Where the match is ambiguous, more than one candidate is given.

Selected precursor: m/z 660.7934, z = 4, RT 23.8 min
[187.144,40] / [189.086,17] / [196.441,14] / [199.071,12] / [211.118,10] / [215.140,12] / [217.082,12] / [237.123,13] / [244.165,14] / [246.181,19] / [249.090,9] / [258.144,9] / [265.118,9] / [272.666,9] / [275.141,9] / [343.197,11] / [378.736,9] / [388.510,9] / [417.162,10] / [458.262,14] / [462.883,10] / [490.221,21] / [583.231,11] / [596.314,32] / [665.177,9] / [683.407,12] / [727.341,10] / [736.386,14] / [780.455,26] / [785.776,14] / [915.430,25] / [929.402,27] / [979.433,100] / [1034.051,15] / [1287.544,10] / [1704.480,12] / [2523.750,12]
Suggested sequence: SEDARPADENGDEDTEEPPKPDVK
Confidence: 90%
Modified residues: none | Monoisotopic mass: 2639.1471 Da | Precursor error: -1.0 ppm | Matched intensity: 21% | Bond coverage: 6 of 23 | Taxon: Sparus aurata
Fragment annotation:
246.181 y2
458.262 y4
683.407 y6
780.455 y7
217.082 b2
727.341 b7
343.197 y3-H2O
199.071 b2-H2O
189.086 a2

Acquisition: Origin (species): Sparus aurata. Sample details: material: skin mucus; treatment: hypoxia. The digestion used trypsin. Instrument: Q Exactive.